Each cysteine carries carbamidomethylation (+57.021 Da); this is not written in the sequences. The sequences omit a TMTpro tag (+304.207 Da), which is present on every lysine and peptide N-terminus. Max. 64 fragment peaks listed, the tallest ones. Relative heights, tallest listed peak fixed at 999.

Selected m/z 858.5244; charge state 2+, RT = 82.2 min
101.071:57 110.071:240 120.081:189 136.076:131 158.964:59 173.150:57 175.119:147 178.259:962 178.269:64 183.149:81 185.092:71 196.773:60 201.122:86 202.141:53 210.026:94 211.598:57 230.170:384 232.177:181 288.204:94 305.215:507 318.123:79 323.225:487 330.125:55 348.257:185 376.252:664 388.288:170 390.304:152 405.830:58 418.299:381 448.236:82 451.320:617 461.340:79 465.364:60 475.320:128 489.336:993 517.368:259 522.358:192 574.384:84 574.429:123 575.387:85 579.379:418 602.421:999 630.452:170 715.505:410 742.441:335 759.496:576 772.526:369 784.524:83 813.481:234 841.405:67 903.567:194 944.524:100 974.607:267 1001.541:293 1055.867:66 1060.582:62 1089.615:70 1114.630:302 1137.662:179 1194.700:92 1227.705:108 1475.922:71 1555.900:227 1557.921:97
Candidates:
* ALIIGMAYGAK (prob. 0.99)
Molecular formula: C67[13C]14H136N14[15N]4O19S; Mass error: +2.4 ppm; Intensity explained: 54%; Cleavages seen: 10 of 10; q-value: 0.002; Taxon: Mus musculus; Measured neutral mass: 1715.034 Da; Specificity: one end was not made by the enzyme
Peak identities: 602.42 b3, 489.34 b2, 376.25 b1, 451.32 y1, 305.22 intact tag, 579.38 y3, 715.51 b4, 772.53 b5, 742.44 y4, 1114.63 y8, 1001.54 y7, 974.61 b7, 813.48 y5, 903.57 b6, 522.36 y2, 348.26 a1, 1137.66 b8, 136.08 imm Y, 574.43 a3, 1227.71 y9, 944.52 y6, 1194.70 b9, 461.34 a2

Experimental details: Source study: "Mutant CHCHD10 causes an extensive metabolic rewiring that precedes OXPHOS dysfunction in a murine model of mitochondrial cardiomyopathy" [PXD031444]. The sample comes from Mus musculus. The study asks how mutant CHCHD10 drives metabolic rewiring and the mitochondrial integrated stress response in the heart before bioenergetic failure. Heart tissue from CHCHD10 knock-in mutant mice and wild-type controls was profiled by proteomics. Experimental condition: material: heart. The protein sample was treated with trypsin for digestion. The instrument was Orbitrap Fusion Lumos, and the fragmentation method was HCD.